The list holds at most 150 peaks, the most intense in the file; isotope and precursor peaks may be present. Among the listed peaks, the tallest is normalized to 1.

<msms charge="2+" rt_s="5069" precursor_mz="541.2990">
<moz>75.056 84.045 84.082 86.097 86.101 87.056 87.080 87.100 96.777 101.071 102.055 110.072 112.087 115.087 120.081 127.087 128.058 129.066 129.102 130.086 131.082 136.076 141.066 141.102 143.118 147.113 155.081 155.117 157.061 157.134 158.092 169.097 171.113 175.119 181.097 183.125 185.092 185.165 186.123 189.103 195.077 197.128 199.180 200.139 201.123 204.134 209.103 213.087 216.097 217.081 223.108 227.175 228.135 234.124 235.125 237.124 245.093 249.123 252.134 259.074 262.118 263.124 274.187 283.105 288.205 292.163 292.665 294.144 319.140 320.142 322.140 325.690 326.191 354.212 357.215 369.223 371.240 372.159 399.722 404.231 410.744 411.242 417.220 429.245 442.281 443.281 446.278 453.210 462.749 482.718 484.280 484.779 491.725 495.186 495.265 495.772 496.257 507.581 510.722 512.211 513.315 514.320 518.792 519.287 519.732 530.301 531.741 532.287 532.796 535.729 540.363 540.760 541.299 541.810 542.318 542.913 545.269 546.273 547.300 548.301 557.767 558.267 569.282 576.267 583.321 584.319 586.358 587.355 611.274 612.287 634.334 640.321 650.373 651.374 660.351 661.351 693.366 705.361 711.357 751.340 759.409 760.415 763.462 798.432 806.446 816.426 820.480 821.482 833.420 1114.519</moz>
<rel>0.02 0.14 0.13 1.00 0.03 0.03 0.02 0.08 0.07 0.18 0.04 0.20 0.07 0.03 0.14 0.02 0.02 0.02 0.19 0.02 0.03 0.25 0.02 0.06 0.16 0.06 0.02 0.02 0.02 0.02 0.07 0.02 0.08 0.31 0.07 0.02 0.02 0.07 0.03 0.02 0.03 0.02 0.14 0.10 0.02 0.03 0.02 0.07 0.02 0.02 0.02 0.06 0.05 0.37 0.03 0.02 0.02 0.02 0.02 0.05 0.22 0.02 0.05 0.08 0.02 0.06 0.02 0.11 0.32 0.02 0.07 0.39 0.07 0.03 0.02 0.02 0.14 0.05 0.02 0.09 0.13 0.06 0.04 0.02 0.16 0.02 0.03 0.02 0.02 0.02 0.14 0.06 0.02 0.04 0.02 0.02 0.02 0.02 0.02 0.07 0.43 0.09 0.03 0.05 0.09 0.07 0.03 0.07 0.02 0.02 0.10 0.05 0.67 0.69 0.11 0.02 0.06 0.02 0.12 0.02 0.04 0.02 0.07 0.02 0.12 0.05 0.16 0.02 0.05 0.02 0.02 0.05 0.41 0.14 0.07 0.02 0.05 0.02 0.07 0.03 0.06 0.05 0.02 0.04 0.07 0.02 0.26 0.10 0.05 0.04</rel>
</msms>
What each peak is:
mz,ion
86.097,immonium L/I
87.056,a1
110.072,immonium H
112.087,immonium R-NH3
120.081,immonium F
141.102,internal AP-CO
143.118,internal GI-CO
158.092,y1-NH3
169.097,internal AP
171.113,internal GI
175.119,y1
197.128,internal PV
209.103,internal HA
234.124,a2
235.125,a2 13C
262.118,b2
263.124,b2 13C
274.187,y2
319.140,b3
320.142,b3 13C
325.690,y6^2
326.191,y6^2 13C
354.212,y3-NH3
371.240,y3
410.744,y8^2
411.242,y8^2 13C
442.281,y4
443.281,y4 13C
484.280,y9^2
484.779,y9^2 13C
513.315,y5
514.320,y5 13C
541.299,p^2
569.282,b5
640.321,b6
650.373,y6
651.374,y6 13C
711.357,b7
763.462,y7
820.480,y8
821.482,y8 13C
Sequences that fit:
- [+57.0215]-GFGIHAAPVR - probable, 85%
Modifications: carbamidomethylation on the N-terminus
Elemental formula: C49H76N16O12
Error: +0.5 ppm
Intensity explained: 53%
Backbone bonds with an ion: 9 of 9
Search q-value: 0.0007

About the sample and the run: Cleaved with trypsin. Setup: Q Exactive, HCD.